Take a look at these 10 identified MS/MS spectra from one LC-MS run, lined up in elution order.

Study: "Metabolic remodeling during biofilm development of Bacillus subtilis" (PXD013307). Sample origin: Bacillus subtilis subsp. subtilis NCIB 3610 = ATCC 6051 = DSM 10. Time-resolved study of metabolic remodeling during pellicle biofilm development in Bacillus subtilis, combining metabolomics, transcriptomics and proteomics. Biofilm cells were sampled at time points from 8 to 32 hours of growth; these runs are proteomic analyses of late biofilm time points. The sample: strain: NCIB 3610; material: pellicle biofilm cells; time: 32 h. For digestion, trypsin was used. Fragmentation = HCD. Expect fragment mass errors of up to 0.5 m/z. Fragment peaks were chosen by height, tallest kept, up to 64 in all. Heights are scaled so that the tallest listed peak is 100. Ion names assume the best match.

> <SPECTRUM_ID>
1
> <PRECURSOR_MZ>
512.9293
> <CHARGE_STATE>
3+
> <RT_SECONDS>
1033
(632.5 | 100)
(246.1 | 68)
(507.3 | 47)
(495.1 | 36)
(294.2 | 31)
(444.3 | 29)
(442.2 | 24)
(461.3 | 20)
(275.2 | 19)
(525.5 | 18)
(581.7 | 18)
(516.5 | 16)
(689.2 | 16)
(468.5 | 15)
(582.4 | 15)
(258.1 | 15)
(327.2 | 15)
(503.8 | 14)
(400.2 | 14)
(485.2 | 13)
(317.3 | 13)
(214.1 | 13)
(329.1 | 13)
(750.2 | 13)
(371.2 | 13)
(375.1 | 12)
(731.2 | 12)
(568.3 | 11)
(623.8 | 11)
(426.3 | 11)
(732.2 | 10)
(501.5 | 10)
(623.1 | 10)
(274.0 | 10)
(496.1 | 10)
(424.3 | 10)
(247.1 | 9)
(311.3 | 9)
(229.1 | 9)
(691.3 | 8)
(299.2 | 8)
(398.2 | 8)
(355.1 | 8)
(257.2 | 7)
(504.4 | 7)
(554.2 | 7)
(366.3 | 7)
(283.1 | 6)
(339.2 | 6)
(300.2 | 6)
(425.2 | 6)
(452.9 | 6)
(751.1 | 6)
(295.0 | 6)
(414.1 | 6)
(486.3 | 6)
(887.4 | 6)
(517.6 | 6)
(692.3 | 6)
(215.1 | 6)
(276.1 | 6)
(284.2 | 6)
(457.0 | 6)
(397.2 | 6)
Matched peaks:
ion	m/z
y4+	554.2
y5+	691.3
y7++	461.3
y8++	525.5
y9++	581.7
y10++	632.5
y11++	689.2
b2+	274.0
b3+	375.1
y3-NH3+	400.2
a2+	246.1
precursor-H2O+++	507.3
Potential peptides:
- C(+57.02)LTLQTEHHNRK [99%]
Elemental formula: C63H105N23O20S | Monoisotopic mass: 1535.7627 Da | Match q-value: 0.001 | Precursor neutral mass: 1535.766 Da | Residues whose order the peaks leave open: T6-E7, H9-K12

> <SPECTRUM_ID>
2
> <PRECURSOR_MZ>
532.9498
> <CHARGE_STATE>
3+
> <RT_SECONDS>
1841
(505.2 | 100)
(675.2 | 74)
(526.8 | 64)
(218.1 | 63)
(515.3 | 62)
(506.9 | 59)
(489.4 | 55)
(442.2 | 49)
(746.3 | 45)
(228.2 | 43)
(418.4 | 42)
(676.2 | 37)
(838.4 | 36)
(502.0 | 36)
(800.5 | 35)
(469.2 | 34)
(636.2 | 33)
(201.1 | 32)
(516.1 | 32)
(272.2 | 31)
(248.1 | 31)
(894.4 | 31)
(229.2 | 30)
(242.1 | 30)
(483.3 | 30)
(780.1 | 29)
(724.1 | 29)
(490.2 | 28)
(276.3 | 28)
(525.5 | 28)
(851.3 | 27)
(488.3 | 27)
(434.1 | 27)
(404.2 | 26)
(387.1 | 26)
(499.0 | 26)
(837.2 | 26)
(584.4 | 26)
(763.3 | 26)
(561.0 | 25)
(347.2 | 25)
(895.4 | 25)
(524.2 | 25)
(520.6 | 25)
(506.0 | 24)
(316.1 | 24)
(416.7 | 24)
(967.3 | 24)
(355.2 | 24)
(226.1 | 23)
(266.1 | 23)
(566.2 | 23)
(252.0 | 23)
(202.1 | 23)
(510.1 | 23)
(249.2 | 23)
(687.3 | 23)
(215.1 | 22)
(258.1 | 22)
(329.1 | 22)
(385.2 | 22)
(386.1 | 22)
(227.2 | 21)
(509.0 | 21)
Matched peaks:
ion	m/z
y2+	248.1
y4+	418.4
y5+	505.2
y8+	746.3
b8+	780.1
b9+	851.3
b5+ or y11++	509.0
y7+ or b15++	675.2
precursor-H2O+++	526.8
y5+ 13C	506.0
Potential peptides:
- SNIGHAEAAAGISGLTK [99%]
Elemental formula: C67H113N21O24 | Monoisotopic mass: 1595.8267 Da | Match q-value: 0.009 | Precursor neutral mass: 1595.828 Da | Residues whose order the peaks leave open: S1-A8, A10-I12, G14-L15, T16-K17

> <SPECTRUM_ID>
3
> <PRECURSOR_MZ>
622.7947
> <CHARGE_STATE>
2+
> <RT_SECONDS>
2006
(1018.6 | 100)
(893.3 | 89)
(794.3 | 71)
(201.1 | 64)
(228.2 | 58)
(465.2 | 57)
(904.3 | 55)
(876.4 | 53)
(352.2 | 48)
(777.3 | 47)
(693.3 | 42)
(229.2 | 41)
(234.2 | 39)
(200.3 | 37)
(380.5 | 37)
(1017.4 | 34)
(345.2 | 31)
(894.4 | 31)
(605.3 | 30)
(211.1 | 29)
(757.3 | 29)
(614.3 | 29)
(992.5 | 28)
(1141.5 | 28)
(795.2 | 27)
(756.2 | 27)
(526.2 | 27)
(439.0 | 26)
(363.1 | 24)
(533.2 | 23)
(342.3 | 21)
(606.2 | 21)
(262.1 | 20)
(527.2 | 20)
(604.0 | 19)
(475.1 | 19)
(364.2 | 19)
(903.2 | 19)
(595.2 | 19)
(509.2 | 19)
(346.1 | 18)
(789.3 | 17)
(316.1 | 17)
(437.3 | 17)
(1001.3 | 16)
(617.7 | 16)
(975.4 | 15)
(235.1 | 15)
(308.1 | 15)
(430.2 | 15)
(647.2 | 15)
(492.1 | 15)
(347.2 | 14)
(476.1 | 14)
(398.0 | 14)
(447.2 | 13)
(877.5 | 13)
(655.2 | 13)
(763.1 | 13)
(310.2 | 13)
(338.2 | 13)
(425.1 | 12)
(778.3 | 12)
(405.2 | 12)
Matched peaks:
ion	m/z
y2+	234.2
y3+	363.1
y4+	526.2
y5+	655.2
y6+	756.2
y7+	903.2
y8+	1017.4
b2+	228.2
b3+	342.3
b2-NH3+	211.1
a2+	200.3
y4-NH3+ or y8++	509.2
Potential peptides:
- NLNFTEYESK [99%]
Elemental formula: C55H81N13O20 | Monoisotopic mass: 1243.5721 Da | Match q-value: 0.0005 | Precursor neutral mass: 1243.575 Da | Residues whose order the peaks leave open: N1-L2, S9-K10

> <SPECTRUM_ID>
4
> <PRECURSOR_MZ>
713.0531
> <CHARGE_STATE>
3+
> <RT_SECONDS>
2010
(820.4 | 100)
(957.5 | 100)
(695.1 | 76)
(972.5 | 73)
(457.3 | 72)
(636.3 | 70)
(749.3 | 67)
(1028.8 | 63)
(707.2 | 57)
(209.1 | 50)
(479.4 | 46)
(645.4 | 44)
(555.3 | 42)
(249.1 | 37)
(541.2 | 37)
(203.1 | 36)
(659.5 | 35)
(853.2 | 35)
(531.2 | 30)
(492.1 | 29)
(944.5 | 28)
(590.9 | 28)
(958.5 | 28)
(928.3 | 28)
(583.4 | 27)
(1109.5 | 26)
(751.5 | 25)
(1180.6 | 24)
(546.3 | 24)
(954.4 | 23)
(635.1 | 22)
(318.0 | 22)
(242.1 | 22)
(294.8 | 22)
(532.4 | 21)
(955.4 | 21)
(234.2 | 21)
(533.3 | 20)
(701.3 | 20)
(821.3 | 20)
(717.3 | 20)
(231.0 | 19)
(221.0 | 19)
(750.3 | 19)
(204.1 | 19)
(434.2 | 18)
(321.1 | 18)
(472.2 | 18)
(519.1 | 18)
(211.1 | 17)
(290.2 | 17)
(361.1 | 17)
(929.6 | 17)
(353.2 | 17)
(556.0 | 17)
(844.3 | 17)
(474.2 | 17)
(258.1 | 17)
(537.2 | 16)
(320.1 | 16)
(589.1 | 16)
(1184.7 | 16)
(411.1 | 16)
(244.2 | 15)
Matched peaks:
ion	m/z
y4+	537.2
y5+	636.3
y6+	749.3
y7+	820.4
y8+	957.5
y8++	479.4
y10++	583.4
b4+	531.2
b9+	972.5
b10+	1109.5
b10++	555.3
b11+	1180.6
b11++	590.9
b12++	659.5
b13++	695.1
b14++	751.5
y2-H2O+	320.1
y2-NH3+	321.1
b10-H2O++	546.3
precursor-H2O+++	707.2
y6+ 13C	750.3
y7+ 13C	821.3
y8+ 13C	958.5
Potential peptides:
- RFNIPVSGTHAHALVQAYR [99%]
Elemental formula: C96H149N31O25 | Monoisotopic mass: 2136.1341 Da | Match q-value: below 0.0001 | Precursor neutral mass: 2136.137 Da | Residues whose order the peaks leave open: R1-I4, P5-T9, Q16-R19

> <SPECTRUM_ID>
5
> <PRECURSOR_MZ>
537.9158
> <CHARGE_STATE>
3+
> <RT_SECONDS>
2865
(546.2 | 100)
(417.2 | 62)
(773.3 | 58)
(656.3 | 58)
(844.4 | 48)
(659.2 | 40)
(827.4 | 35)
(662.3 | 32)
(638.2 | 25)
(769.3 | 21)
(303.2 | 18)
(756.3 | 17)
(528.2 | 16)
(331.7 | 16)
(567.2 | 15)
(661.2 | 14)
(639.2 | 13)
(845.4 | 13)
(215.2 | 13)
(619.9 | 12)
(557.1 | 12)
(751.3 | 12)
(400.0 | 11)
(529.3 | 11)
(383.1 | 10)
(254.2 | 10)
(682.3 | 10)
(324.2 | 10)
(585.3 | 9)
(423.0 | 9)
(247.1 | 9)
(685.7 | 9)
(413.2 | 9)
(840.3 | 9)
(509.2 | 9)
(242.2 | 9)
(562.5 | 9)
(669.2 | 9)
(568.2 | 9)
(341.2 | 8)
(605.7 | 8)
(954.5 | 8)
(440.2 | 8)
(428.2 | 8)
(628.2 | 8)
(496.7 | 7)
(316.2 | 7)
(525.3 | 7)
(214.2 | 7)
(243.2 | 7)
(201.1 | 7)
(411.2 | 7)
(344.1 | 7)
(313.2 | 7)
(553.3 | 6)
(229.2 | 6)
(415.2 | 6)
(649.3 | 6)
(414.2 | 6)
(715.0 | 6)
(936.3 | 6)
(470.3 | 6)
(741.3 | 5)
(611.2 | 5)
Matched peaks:
ion	m/z
y2+	303.2
y3+	440.2
y5+	682.3
y7++	496.7
y7+++	331.7
y8++	562.5
y9++	619.9
y10++	685.7
a2+	215.2
Potential peptides:
- EIMDMFYELHQR [90%]
Elemental formula: C71H106N18O21S2 | Monoisotopic mass: 1610.7221 Da | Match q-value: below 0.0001 | Precursor neutral mass: 1610.726 Da | Residues whose order the peaks leave open: E1-I2, F6-Y7, E8-L9, Q11-R12

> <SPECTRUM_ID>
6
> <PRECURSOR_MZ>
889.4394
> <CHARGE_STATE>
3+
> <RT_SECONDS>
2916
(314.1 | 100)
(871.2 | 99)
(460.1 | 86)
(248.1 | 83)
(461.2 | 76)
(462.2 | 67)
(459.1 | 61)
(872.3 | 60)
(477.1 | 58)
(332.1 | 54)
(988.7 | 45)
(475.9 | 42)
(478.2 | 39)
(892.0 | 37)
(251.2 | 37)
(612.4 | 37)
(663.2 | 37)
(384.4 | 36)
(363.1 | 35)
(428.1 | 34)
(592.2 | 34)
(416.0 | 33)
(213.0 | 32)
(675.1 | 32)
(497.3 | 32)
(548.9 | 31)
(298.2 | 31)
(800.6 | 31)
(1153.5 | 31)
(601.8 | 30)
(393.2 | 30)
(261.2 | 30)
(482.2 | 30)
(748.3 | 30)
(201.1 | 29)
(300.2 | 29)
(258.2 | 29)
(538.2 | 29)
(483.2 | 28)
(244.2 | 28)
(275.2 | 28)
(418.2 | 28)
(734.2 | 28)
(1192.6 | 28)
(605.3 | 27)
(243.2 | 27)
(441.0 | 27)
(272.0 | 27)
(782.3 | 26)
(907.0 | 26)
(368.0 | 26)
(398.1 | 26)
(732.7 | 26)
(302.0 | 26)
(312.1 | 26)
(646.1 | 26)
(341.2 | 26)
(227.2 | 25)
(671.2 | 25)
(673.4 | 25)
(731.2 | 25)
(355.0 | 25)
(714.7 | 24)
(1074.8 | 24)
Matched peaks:
ion	m/z
y2+	248.1
y3+	363.1
y4+	462.2
y12++	732.7
y17++	988.7
b3+	332.1
b5+	592.2
b7+	748.3
b10++	538.2
b3-H2O+	314.1
b6-H2O+	673.4
Potential peptides:
- GHHIFVGTPEQLADKMQEWVDTK [90%]
Elemental formula: C119H180N32O36S | Monoisotopic mass: 2665.2959 Da | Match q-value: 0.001 | Precursor neutral mass: 2665.296 Da | Residues whose order the peaks leave open: G1-H3, I4-F5, T8-E10, L12-W19, T22-K23

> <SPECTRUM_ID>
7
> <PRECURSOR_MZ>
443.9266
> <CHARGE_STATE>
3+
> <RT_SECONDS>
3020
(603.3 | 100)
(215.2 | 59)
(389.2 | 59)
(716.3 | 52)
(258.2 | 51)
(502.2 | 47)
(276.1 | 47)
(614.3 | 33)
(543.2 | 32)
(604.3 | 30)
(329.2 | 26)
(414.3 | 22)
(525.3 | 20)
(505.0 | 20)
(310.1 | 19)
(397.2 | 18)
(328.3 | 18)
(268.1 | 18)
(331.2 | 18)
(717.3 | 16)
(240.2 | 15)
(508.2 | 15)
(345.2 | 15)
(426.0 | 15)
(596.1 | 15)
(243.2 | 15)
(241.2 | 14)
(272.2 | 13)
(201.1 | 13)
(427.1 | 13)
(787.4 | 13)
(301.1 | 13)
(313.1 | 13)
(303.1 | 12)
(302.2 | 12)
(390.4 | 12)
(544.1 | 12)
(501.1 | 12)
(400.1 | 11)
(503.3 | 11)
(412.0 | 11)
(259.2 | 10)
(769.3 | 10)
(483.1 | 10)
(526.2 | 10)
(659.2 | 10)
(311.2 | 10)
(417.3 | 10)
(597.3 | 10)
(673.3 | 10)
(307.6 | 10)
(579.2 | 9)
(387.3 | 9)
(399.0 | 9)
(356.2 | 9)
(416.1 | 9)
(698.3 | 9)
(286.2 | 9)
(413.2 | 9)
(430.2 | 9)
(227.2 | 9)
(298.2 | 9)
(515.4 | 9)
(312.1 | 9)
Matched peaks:
ion	m/z
y2+	276.1
y3+	389.2
y4+	502.2
y5+	603.3
y6+	716.3
y7+	787.4
b2+	215.2
b3+	286.2
b4+	414.3
b5+	543.2
b6+	614.3
b6++	307.6
b3-H2O+	268.1
b4-NH3+	397.2
b5-H2O+	525.3
a3+	258.2
y3+ 13C	390.4
y4+ 13C	503.3
b5+ 13C	544.1
y5+ 13C	604.3
y6+ 13C	717.3
Potential peptides:
- LTAQEALTLIEK [99%]
Elemental formula: C59H104N14O20 | Monoisotopic mass: 1328.7551 Da | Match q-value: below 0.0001 | Precursor neutral mass: 1328.758 Da | Residues whose order the peaks leave open: L1-T2, E11-K12

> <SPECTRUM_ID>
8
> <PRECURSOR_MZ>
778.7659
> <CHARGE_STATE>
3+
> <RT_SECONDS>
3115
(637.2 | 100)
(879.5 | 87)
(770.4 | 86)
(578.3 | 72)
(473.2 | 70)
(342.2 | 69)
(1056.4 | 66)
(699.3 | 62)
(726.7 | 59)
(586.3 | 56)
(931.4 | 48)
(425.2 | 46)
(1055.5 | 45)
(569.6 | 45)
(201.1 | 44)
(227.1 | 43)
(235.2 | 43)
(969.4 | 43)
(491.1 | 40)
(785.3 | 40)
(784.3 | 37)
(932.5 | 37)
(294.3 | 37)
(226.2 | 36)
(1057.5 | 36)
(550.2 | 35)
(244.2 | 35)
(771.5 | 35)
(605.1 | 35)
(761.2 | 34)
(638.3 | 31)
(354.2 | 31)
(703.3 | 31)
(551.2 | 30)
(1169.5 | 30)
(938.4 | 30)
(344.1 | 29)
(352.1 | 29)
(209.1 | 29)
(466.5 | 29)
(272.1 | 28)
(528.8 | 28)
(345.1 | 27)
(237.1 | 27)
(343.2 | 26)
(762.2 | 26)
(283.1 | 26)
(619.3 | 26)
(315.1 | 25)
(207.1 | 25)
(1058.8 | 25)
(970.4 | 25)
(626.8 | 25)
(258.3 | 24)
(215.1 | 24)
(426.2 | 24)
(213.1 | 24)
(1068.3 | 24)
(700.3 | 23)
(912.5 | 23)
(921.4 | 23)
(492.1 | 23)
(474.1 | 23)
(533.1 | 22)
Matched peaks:
ion	m/z
y5+	473.2
y5++	237.1
y6+	586.3
y7+	699.3
y8+	770.4
y11+	1055.5
b2+	201.1
b12++	605.1
b15++	726.7
y2-NH3+	215.1
b19++ or y19++	931.4
y7+ 13C	700.3
y8+ 13C	771.5
Potential peptides:
- TVEGSRPAPIEAAGDIAIIGLAGR [90%]
Elemental formula: C101H172N30O33 | Monoisotopic mass: 2333.2703 Da | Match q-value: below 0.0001 | Precursor neutral mass: 2333.276 Da | Residues whose order the peaks leave open: T1-V2, E3-A12, G14-D15, G20-R24

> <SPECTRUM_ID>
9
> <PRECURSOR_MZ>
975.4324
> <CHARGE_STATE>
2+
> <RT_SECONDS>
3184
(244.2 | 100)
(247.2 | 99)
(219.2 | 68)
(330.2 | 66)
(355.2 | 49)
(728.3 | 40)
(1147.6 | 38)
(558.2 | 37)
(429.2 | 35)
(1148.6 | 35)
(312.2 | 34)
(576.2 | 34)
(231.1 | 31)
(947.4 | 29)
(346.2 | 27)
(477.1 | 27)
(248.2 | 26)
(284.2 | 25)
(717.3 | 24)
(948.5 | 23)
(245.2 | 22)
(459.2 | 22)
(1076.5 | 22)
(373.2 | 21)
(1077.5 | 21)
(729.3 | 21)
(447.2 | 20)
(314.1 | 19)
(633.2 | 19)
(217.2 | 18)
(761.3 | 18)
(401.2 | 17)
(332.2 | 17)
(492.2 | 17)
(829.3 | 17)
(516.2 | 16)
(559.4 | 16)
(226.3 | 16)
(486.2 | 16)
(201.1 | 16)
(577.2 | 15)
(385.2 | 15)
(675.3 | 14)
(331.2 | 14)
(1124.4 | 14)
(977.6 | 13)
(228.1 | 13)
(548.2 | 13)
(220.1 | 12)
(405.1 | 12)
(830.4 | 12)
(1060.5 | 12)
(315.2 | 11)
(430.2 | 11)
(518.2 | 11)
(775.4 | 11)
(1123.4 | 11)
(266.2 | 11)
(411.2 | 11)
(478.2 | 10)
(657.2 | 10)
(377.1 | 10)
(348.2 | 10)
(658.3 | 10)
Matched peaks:
ion	m/z
y2+	284.2
y3+	385.2
y4+	516.2
y6+	728.3
y7+	829.3
y9+	1123.4
b3+	332.2
b4+	492.2
y2-H2O+	266.2
b3-H2O+	314.1
y6+ 13C	729.3
Potential peptides:
- SPFC(+57.02)SFTFFTPDMTHK [90%]
Elemental formula: C90H124N20O25S2 | Monoisotopic mass: 1948.8488 Da | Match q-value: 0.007 | Precursor neutral mass: 1948.850 Da | Residues whose order the peaks leave open: S1-F3, S5-T7, P11-D12, H15-K16

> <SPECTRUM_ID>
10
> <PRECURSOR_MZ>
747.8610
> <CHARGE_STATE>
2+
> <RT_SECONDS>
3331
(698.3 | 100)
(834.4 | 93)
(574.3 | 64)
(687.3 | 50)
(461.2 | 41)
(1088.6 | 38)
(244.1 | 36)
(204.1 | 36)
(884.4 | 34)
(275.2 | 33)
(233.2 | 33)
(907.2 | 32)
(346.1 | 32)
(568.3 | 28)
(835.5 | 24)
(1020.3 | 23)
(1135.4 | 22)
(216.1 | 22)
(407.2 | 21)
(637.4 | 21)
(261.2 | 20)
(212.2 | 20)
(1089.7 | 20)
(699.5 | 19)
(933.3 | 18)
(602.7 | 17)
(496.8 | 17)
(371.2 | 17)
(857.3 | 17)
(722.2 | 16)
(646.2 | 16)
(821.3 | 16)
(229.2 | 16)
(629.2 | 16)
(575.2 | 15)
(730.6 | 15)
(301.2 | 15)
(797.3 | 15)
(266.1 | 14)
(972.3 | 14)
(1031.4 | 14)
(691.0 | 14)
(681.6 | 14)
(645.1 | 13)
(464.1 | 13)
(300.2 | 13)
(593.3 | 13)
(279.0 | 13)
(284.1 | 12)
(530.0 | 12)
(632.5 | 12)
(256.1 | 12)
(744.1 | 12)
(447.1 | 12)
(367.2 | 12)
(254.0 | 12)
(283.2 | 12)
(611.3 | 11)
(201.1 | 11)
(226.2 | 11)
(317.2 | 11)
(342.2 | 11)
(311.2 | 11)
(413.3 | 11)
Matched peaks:
ion	m/z
y2+	204.1
y3+	317.2
y4+	464.1
y5+	593.3
y6+	722.2
y7+	821.3
y12++	691.0
b2+	212.2
b3+	283.2
b9+	1031.4
y3-NH3+	300.2
b3-NH3+	266.1
b8-H2O+	884.4
Potential peptides:
- NPADEFVEEFIGK [90%]
Elemental formula: C68H99N15O23 | Monoisotopic mass: 1493.7038 Da | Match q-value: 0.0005 | Precursor neutral mass: 1493.707 Da | Residues whose order the peaks leave open: D4-F6, G12-K13